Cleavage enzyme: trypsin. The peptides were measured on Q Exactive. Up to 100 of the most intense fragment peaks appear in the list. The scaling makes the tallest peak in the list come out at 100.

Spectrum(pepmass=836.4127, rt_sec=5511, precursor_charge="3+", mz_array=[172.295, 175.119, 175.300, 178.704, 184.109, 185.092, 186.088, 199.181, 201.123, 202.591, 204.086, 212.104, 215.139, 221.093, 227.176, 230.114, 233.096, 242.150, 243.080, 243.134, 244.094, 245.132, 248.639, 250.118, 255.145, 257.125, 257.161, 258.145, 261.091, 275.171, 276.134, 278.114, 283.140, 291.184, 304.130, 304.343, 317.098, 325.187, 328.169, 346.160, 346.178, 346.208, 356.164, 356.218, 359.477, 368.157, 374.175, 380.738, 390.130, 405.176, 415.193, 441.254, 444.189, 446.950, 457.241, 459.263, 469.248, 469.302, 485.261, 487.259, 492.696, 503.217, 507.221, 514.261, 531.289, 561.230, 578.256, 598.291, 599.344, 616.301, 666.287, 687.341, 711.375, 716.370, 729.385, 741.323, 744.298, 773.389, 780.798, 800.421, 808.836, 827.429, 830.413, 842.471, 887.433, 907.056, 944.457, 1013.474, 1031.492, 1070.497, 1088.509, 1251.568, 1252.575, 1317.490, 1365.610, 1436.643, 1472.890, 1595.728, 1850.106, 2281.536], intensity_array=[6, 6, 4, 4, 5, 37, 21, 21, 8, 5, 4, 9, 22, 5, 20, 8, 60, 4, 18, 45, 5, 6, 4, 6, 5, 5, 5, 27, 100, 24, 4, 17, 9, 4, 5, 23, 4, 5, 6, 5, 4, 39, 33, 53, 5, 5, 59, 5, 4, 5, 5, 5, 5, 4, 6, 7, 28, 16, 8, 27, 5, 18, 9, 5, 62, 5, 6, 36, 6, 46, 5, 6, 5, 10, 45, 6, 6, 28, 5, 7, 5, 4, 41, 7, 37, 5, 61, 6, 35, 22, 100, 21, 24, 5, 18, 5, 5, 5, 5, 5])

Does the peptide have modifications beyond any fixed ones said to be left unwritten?
No.

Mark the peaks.
275.171 [y2], 346.208 [y3], 531.289 [y5], 716.370 [y7], 773.389 [y8], 830.413 [y9], 887.433 [y10], 944.457 [y11], 1031.492 [y12], 1088.509 [y13], 1251.568 [y14], 1365.610 [y15], 1436.643 [y16], 261.091 [b2], 374.175 [b3], 487.259 [b4], 616.301 [b5], 729.385 [b6], 842.471 [b7], 257.161 [y2-H2O], 258.145 [y2-NH3], 457.241 [y4-NH3], 514.261 [y5-NH3], 1013.474 [y12-H2O], 1070.497 [y13-H2O], 243.080 [b2-H2O], 356.164 [b3-H2O], 469.248 [b4-H2O], 598.291 [b5-H2O], 711.375 [b6-H2O], 233.096 [a2], 346.178 [a3], 459.263 [a4], 186.088 [internal-AN], 199.181 [internal-II-CO], 212.104 [internal-AGT-H2O], 215.139 [internal-IE-CO], 221.093 [internal-YG], 227.176 [internal-II], 230.114 [internal-AGT], 242.150 [internal-IAG], 243.134 [internal-IE], 245.132 [internal-MI], 250.118 [internal-NY-CO], 257.125 [internal-GQA], 278.114 [internal-NY], 356.218 [internal-IIE], 469.302 [internal-IIEL], 1252.575 [y14 isotope]

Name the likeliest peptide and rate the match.
1) EMIIELIAGTANYGSGGGGGQGQAQK, probability 99%